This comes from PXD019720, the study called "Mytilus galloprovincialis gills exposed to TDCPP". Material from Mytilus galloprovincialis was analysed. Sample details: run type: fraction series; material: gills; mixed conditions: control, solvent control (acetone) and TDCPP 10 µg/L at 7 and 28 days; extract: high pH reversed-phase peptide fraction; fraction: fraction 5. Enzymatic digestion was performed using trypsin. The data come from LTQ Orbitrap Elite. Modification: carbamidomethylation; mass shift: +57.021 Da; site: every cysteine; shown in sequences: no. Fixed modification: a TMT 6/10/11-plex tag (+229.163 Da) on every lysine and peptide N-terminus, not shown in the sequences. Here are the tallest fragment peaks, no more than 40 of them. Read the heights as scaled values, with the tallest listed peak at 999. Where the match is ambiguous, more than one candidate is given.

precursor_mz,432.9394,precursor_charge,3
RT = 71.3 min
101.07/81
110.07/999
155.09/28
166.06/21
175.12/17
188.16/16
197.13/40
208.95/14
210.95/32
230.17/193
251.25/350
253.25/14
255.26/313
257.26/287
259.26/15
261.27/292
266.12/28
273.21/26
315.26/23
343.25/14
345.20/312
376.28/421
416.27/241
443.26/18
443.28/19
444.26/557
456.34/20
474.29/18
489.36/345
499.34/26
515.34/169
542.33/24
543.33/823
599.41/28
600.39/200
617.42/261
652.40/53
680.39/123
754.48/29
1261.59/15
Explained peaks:
m/z 110.07: immonium H
m/z 543.33: b3
m/z 444.26: b2
m/z 376.28: y1
m/z 489.36: y2
m/z 345.20: b1
m/z 617.42: y3
m/z 416.27: a2
m/z 600.39: y3-NH3
m/z 230.17: tag ion
m/z 515.34: a3
m/z 680.39: b4
m/z 101.07: immonium Q
m/z 652.40: a4
m/z 754.48: y4
m/z 266.12: int(HQ)
m/z 599.41: y3-H2O
ID: DVVHQLK (99%)
Formula: C53[13C]8H103N13[15N]2O15
Monoisotopic mass: 1295.7967 Da
Matched intensity: 75%
Bonds covered: 6 of 6
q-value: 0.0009
Species: Mytilus galloprovincialis
Neutral mass: 1295.796 Da